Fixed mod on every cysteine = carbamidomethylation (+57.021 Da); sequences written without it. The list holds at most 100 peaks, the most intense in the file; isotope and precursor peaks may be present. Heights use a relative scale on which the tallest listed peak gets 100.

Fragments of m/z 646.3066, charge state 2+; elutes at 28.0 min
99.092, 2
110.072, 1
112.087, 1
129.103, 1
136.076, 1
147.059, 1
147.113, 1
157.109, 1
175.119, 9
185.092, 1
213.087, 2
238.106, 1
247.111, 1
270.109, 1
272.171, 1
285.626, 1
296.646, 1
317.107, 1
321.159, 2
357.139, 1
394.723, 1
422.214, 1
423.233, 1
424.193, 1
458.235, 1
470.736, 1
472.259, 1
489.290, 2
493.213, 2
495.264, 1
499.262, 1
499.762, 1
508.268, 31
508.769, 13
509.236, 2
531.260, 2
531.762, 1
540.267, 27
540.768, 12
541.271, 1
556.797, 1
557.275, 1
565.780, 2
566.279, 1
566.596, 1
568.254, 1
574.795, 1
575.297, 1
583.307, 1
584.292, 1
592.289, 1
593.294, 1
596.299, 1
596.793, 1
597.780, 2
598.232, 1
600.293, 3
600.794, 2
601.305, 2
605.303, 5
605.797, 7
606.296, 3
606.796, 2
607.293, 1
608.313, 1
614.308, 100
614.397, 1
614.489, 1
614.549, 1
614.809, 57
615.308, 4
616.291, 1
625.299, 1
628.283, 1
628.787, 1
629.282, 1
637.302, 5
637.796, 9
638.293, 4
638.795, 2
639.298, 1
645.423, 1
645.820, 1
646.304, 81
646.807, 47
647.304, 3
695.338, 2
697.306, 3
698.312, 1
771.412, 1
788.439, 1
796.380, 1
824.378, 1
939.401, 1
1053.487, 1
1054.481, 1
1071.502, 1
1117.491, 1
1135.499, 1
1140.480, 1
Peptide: PDGSM(ox)GLEASRR
Confidence: strong
Modifications: oxidation on M5
Intensity explained: 72%
Backbone bonds with an ion: 7 of 11
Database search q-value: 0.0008
Protein's organism: Ectocarpus siliculosus
Termini: one end was not made by the enzyme
Stretches of unproven order: G6-E8, A9-R11
Assignments:
112.087 → Imm-R-NH3
157.109 → y1-H2O
175.119 → y1
185.092 → a2
213.087 → b2
270.109 → b3
357.139 → b4
394.723 → y7++
472.259 → y4-NH3
489.290 → y4
508.268 → y10-CH4SO++
508.769 → y10-CH4SO++ 13C
531.260 → y10-H2O++
531.762 → y10-H2O++ 13C
540.267 → y10++
540.768 → y10++ 13C
541.271 → y10++ 13C2
565.780 → y11-CH4SO++
566.279 → y11-CH4SO++ 13C
597.780 → y11++
601.305 → y5-NH3
614.308 → precursor-CH4SO++
637.302 → precursor-H2O++
637.796 → precursor-NH3++
638.293 → precursor-NH3++ 13C
638.795 → precursor-NH3++ 13C2
639.298 → precursor-NH3++ 13C3
646.304 → precursor++
646.807 → precursor++ 13C
647.304 → precursor++ 13C2
771.412 → y7-NH3
788.439 → y7
1117.491 → b11

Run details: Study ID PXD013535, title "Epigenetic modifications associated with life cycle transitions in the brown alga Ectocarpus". Sample origin: Ectocarpus siliculosus. Conditions of this sample: strain: Ec32; material: histones from isolated nuclei; extract: acid-extracted histones, SDS-PAGE gel band, protease digest. Proteins were cut into peptides with trypsin. Mass spectrometer Q Exactive HF-X, fragmentation HCD.